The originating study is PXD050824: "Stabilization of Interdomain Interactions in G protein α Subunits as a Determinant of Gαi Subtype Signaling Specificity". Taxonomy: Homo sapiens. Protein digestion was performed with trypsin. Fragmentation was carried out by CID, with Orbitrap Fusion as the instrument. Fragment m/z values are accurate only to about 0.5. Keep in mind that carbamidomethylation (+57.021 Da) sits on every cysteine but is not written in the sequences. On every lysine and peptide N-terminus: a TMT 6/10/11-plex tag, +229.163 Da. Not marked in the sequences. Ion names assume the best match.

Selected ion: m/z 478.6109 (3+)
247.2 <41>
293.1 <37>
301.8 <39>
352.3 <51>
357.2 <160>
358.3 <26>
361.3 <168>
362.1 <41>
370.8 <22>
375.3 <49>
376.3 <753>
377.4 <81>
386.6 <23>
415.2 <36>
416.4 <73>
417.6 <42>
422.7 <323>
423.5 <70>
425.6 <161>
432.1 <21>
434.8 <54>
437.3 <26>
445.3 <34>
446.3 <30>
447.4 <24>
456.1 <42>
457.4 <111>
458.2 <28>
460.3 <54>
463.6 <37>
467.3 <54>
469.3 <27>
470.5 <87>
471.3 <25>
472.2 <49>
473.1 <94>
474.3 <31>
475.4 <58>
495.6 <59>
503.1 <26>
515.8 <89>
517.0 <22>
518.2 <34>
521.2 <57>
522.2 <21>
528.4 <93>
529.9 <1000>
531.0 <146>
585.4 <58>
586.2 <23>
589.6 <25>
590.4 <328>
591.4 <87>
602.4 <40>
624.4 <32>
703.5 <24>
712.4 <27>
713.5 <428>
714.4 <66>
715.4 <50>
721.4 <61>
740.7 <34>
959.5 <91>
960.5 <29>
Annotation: 376.3 y1 +K | 475.4 y2 +V | 590.4 y3 +D | 721.4 y4 +M | 361.3 y4++ | 425.6 y5++ +Q | 528.4 b3 +VQA | 585.4 b4 +G | 713.5 b5 +Q | 357.2 b5++ | 422.7 b6++ +M | 959.5 b7 +D | 529.9 b8++ +V | 457.4 b2 or y2-H2O | 377.4 y1 isotope | 591.4 y3 isotope | 714.4 b5 isotope
Call: VQAGQMDVK
Posterior probability: 99%
Elemental formula: C56[13C]8H110N14[15N]2O18S | Precursor mass error: -0.4 ppm | Intensity explained: 67% | Bond coverage: 6 of 8 | Observed mass: 1432.811 Da | Order not fixed by the main ion series: V1-A3